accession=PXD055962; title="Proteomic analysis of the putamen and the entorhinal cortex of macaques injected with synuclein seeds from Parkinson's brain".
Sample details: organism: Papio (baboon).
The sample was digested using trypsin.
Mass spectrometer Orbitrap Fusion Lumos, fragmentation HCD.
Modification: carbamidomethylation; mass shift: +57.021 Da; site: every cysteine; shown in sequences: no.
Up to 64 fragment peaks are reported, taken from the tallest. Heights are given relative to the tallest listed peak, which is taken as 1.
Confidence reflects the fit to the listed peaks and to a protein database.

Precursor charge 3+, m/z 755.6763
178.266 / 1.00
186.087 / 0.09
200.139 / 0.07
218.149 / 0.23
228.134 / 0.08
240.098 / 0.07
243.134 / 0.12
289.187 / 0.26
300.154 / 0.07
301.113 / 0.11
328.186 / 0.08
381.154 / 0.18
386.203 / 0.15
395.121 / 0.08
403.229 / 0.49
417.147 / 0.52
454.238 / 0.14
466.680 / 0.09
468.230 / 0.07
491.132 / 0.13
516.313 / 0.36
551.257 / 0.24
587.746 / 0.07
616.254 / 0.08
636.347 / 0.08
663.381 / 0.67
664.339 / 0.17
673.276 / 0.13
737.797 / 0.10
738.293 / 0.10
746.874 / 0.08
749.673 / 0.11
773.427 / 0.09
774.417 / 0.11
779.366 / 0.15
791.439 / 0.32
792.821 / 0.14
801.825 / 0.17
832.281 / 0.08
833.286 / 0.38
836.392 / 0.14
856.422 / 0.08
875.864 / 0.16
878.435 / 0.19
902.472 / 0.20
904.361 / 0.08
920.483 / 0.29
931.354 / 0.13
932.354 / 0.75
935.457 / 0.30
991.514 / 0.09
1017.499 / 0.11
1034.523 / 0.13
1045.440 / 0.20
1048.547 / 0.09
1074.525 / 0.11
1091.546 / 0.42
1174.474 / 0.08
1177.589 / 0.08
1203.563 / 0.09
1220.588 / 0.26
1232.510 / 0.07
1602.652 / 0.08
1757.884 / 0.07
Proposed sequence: not identified